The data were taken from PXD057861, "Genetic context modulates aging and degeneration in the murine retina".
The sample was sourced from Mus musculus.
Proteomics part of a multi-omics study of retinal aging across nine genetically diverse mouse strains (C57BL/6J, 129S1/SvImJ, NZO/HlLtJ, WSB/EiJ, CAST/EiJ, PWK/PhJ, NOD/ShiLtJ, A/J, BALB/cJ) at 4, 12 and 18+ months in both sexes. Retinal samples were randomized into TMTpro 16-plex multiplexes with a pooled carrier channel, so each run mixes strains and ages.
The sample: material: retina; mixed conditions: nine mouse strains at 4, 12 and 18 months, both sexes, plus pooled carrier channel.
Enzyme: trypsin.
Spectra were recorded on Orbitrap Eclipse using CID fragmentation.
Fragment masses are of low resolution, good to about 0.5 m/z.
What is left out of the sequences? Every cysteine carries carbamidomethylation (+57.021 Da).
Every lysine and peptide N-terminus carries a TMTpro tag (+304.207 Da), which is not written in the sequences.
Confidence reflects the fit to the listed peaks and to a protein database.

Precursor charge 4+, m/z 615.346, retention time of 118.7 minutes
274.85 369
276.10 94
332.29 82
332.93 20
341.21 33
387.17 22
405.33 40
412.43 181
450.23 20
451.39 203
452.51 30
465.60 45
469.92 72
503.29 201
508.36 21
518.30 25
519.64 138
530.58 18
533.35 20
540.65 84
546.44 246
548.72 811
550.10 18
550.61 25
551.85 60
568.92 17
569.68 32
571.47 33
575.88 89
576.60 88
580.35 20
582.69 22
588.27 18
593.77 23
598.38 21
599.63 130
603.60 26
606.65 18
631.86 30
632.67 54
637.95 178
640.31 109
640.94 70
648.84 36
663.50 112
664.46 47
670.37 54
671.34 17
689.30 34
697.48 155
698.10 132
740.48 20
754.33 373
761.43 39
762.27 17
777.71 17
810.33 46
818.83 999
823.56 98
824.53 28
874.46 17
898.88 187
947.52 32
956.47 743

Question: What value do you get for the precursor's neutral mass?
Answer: 2457.355 Da, where the mass equals 4 times (m/z − 1.00728).

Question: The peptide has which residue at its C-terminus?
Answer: Lysine, i.e. K.

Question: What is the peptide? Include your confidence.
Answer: AHLLAQVIENLECDPK
How sure: 99%

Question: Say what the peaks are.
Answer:
  451.39 y1+ +K
  548.72 y2+ +P
  274.85 y2++
  663.50 y3+ +D
  332.29 y3++
  823.56 y4+ +C
  412.43 y4++
  469.92 b6++
  519.64 b7++ +V
  575.88 b8++ +I
  640.31 b9++ +E
  697.48 b10++ +N
  754.33 b11++ +L
  818.83 b12++ +E
  898.88 b13++ +C
  956.47 b14++ +D
  452.51 y1+ 13C
  664.46 y3+ 13C
  824.53 y4+ 13C